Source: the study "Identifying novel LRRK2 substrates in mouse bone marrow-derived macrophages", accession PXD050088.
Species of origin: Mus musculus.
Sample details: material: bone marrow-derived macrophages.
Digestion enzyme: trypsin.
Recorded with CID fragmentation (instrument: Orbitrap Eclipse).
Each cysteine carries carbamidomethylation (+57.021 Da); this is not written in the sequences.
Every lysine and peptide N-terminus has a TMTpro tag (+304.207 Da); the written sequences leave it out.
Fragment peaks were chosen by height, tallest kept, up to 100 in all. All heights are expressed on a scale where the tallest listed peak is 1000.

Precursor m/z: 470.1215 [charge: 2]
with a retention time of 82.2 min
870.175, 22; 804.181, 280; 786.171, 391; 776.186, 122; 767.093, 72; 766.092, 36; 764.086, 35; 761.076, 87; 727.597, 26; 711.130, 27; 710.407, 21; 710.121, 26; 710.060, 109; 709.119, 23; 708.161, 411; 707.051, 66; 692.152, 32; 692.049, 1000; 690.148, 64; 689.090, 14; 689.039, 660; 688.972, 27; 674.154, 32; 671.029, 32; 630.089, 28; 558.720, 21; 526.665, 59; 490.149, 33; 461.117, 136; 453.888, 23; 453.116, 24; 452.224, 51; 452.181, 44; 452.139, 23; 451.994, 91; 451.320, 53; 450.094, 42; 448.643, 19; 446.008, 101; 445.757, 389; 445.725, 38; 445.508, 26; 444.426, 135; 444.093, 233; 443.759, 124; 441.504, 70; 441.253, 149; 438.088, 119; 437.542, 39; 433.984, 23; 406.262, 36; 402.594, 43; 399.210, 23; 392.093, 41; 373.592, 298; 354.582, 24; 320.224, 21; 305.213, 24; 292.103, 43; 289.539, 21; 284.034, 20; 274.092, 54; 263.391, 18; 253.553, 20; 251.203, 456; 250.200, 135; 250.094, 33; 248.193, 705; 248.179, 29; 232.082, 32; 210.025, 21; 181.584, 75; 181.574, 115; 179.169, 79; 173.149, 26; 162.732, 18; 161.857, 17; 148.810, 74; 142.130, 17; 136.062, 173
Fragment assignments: no ion series assigned
Ranking: no reliable match